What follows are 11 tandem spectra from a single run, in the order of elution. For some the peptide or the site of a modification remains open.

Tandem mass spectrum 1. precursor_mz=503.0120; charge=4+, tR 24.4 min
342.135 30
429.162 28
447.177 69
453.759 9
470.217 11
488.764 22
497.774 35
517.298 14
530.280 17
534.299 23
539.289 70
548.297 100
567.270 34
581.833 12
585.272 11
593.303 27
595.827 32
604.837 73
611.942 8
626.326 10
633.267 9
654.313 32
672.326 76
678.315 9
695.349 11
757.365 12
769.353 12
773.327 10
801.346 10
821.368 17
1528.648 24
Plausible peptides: {"GDHKEKISVTLEPKPDES": "strong, 90%"}
Annotation:
y4-H2O+ 429.162
y4+ 447.177
b9-H2O++ 488.764
b9++ 497.774
b10-H2O++ 539.289
b10++ 548.297
b11-H2O++ 595.827
b11++ 604.837
y6-H2O+ 654.313
y6+ 672.326
b6-NH3+ 678.315
b6+ 695.349

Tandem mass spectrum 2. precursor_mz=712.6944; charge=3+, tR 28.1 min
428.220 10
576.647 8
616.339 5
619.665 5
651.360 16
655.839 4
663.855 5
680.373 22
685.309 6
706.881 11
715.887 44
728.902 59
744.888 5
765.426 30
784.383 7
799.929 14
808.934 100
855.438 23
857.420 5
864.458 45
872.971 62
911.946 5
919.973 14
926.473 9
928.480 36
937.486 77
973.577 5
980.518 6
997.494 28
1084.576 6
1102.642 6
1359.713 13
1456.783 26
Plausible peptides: {"DFEQSVEAQETRKQELAK": "strong, 90%"}
Annotation:
y11++ 651.360
y12-H2O++ 706.881
y12++ 715.887
y13++ 765.426
y14-H2O++ 799.929
y14++ 808.934
y15-NH3++ 864.458
y15++ 872.971
y16-H2O++ 928.480
y16++ 937.486
y8+ 973.577
y9+ 1102.642

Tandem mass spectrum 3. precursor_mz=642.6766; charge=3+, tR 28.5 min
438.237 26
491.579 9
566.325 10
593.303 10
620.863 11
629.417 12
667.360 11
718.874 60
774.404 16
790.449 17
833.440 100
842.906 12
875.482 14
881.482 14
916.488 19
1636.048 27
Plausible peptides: {"FLTQSGTFKDGDLRVNK": "strong, 90%"}
Annotation:
y5+ 629.417
y13++ 718.874
y14-NH3++ 774.404
b15++ 833.440
y8+ 916.488

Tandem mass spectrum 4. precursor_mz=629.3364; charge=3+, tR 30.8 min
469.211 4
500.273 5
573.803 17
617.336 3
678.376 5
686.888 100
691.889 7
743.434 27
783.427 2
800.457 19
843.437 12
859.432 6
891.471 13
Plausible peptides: {"DGNNILLFRPEENAKR": "strong, 90%"}
Annotation:
y8++ 500.273
y9++ 573.803
y5+ 617.336
y11-NH3++ 678.376
y11++ 686.888
y12++ 743.434
y13++ 800.457
y7+ 843.437

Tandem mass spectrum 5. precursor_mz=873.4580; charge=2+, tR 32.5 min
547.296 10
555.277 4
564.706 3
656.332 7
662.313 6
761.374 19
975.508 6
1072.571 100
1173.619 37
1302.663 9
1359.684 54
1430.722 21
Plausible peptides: {"TLTAGETPTIVDTDVGR": "strong, 90%"}
Annotation:
b6-H2O+ 555.277
b7-H2O+ 656.332
y6+ 662.313
y9+ 975.508
y10+ 1072.571
y11+ 1173.619
y12+ 1302.663
y13+ 1359.684
y14+ 1430.722

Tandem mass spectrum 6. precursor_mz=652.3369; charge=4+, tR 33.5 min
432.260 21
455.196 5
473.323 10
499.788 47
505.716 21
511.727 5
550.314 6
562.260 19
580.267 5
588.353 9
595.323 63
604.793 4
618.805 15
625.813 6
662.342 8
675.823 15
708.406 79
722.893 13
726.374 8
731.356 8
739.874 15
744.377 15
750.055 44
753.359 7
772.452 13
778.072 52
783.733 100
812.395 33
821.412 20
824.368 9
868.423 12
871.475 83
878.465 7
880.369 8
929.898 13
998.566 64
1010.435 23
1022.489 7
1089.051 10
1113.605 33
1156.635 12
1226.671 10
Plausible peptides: {"AWTAEENRHGDLLNKYLYLSGR": "strong, 90%"}
Annotation:
y4+ 432.260
y5+ 595.323
y6+ 708.406
y18+++ 726.374
y19+++ 750.055
y20+++ 783.733
b15++ 868.423
y7+ 871.475
y18++ 1089.051
y9+ 1113.605
y10+ 1226.671

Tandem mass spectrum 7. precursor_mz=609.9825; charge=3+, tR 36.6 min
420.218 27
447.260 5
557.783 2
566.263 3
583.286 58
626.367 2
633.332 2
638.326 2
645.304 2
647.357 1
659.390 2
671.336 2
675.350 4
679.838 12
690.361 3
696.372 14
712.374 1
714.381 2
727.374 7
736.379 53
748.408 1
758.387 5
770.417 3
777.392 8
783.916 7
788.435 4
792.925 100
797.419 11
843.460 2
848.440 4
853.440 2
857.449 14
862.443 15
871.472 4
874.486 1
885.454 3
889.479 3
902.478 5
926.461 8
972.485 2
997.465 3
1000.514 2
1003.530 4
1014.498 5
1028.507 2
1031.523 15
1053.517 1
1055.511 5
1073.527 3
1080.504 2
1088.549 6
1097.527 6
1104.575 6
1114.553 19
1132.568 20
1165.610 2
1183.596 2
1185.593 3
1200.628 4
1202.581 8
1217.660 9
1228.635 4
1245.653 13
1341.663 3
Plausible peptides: {"NEIIRFEETLYGTSR": "very strong, 99%"}
Annotation:
y4+ 420.218
b9-H2O++ 557.783
y5-NH3+ 566.263
y5+ 583.286
b5+ 626.367
y11-NH3++ 671.336
y11++ 679.838
y6+ 696.372
y12-H2O++ 727.374
y12++ 736.379
y13-H2O++ 783.916
y13++ 792.925
y7+ 797.419
y14-H2O++ 848.440
y14++ 857.449
a7+ 874.486
b7-NH3+ 885.454
b7+ 902.478
y8+ 926.461
a8+ 1003.530
b8-NH3+ 1014.498
b8+ 1031.523
y9+ 1055.511
a9+ 1104.575
b9-H2O+ 1114.553
b9+ 1132.568
y10+ 1202.581
a10+ 1217.660
b10-NH3+ 1228.635
b10+ 1245.653
y11-NH3+ 1341.663

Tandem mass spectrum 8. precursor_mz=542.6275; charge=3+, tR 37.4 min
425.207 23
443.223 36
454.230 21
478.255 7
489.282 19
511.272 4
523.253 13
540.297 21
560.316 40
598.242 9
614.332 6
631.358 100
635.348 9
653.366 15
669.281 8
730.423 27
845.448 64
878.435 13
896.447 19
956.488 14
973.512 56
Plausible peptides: {"QSLNPLQDVAANISR": "very strong, 99%"}
Annotation:
b4-H2O+ 425.207
b4+ 443.223
internal PLQD 454.230
y9-H2O++ 478.255
y4+ 489.282
b5-NH3+ 523.253
y5+ 560.316
y6-NH3+ 614.332
y6+ 631.358
b6-H2O+ 635.348
b6+ 653.366
y7+ 730.423
y8+ 845.448
b8-H2O+ 878.435
b8+ 896.447
y9-NH3+ 956.488
y9+ 973.512

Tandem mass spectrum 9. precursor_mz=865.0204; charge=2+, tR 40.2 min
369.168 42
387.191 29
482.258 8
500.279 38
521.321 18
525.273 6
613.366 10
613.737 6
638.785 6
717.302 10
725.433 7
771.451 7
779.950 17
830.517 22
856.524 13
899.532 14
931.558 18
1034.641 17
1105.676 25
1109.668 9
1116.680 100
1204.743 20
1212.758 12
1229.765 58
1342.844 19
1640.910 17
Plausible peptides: {"DASLLIGKTPLVFLNK": "strong, 90%"}
Annotation:
b4+ 387.191
b5-H2O+ 482.258
b5+ 500.279
y9-H2O++ 521.321
b6+ 613.366
y7+ 830.517
p-NH3++ 856.524
b9+ 899.532
y8+ 931.558
b11+ 1109.668
y10+ 1116.680
y11-NH3+ 1212.758
y11+ 1229.765
y12+ 1342.844

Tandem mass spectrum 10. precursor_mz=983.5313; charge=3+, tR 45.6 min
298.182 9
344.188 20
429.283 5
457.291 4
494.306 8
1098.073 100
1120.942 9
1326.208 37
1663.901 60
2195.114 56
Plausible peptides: {"[+42.0106]-AALPVFIPAESFPSILSHETLINHFR": "weak, 60%", "something else": "weak, 40%"}
Annotation:
b3+ 298.182
b5+ 494.306
y19++ 1098.073
y23++ 1326.208
y14+ 1663.901
y19+ 2195.114

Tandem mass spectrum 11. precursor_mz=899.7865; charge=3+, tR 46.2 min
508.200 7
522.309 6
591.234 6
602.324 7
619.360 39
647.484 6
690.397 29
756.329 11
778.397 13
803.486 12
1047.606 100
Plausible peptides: {"TFYTQDPVVGYTDYPFLAPFSRL": "strong, 90%"}
Annotation:
y4+ 522.309
y5+ 619.360
y6+ 690.397
b6+ 756.329
y7+ 803.486
y9+ 1047.606

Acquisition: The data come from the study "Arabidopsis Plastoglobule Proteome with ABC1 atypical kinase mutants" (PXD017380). Sampled organism(s): Arabidopsis thaliana. Sample details: strain: Col-0; time: 2.5 weeks growth; medium: soil, 16 hour photoperiod. Enzyme used for proteolysis: trypsin. Measured on Q Exactive.